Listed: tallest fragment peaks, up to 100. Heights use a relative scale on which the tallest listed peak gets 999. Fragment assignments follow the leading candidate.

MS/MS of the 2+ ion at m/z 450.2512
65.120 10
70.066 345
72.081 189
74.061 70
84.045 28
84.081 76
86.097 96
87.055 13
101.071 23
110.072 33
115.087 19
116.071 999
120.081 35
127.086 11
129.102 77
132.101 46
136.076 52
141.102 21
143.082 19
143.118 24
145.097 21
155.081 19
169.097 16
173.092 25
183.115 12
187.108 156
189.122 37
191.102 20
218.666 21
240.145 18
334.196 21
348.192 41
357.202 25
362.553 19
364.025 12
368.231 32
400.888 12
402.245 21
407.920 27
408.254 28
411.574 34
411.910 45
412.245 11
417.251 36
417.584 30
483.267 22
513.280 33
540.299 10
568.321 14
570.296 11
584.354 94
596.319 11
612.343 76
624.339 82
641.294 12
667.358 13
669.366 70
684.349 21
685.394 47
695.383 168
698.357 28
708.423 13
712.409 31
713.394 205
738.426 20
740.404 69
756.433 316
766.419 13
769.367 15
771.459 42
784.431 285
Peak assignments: 116.071 -> y1+ | 187.108 -> y2+ | 612.343 -> b6+ | 713.394 -> b7+ | 357.202 -> b7++ | 784.431 -> b8+ | 169.097 -> y2-H2O+ | 695.383 -> b7-H2O+ | 348.192 -> b7-H2O++ | 766.419 -> b8-H2O+ | 584.354 -> a6+ | 756.433 -> a8+ | 145.097 -> int(TA-CO) | 155.081 -> int(TA-H2O) | 173.092 -> int(TA) | 70.066 -> P immonium | 74.061 -> T immonium | 86.097 -> L/I immonium
Leading candidate: RPASLSTAP, probability 80%
Neutral mass: 898.488 Da

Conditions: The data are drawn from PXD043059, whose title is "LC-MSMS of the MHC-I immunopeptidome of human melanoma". The biological material was derived from Homo sapiens. Conditions of this sample: extract: MHC class I immunoprecipitated peptides. Protease treatment was omitted before the peptides were measured. The instrument in this experiment was orbitrap.